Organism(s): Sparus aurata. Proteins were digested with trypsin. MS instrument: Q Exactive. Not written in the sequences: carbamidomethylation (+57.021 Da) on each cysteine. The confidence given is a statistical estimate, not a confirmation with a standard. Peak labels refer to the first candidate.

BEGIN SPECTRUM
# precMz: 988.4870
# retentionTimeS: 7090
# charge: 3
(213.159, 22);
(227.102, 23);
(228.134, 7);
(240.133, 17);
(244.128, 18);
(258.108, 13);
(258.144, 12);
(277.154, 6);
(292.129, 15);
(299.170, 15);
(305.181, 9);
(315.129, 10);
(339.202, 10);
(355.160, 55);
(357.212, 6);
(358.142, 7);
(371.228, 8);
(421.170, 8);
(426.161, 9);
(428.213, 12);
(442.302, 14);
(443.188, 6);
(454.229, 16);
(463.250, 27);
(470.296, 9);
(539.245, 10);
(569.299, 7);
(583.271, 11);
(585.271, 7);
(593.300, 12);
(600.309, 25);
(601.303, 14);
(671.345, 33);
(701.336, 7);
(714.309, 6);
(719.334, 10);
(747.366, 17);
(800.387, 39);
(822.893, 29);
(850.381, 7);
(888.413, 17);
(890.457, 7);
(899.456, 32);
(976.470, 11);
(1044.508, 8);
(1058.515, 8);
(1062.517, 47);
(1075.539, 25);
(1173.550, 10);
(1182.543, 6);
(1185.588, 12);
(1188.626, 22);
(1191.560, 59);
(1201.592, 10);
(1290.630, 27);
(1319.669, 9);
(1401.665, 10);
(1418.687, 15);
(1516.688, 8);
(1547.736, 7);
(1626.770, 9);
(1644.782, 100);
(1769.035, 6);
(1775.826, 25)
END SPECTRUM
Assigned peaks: 305.181: y3 +GTK, 463.250: y5 +GT, 600.309: y6 +H, 671.345: y7 +A, 800.387: y8 +E, 899.456: y9 +V, 1062.517: y10 +Y, 1191.560: y11 +E, 1290.630: y12 +V, 1418.687: y13 +Q, 1547.736: y14 +E, 1644.782: y15 +P, 822.893: y15 2+, 1775.826: y16 +M, 888.413: y16 2+, 213.159: b2 +LV, 357.212: b4 +GS, 470.296: b5 +L, 890.457: b8 +YQE, 1075.539: b10 +AN, 1188.626: b11 +I, 1319.669: b12 +M, 1044.508: y10-H2O, 1173.550: y11-H2O, 1401.665: y13-NH3, 701.336: y13-NH3 2+, 1626.770: y15-H2O, 339.202: b4-H2O, 1058.515: b10-NH3, 442.302: a5, 227.102: internal PE, 228.134: internal NI, 240.133: internal GSL-H2O, 244.128: internal VGS, 258.108: internal QE, 258.144: internal GSL, 277.154: internal LY, 292.129: internal YQ, 299.170: internal ANI, 315.129: internal EAN, 355.160: internal PEQ, 358.142: internal MPE, 421.170: internal YQE, 428.213: internal EANI, 443.188: internal QEAN, 454.229: internal PEQV, 583.271: internal PEQVE
Proposed sequence: LVGSLYQEANIMPEQVEYVEAHGTGTK
ID confidence: confident, 99%
Modifications: none | Elemental formula: C130H203N33O44S | Monoisotopic mass: 2962.4382 Da | Bond coverage: 18 of 26 | Measured neutral mass: 2962.439 Da | Stretches of unproven order: L1-V2, G3-S4, Y6-E8, A9-N10, G23-T24, G25-K27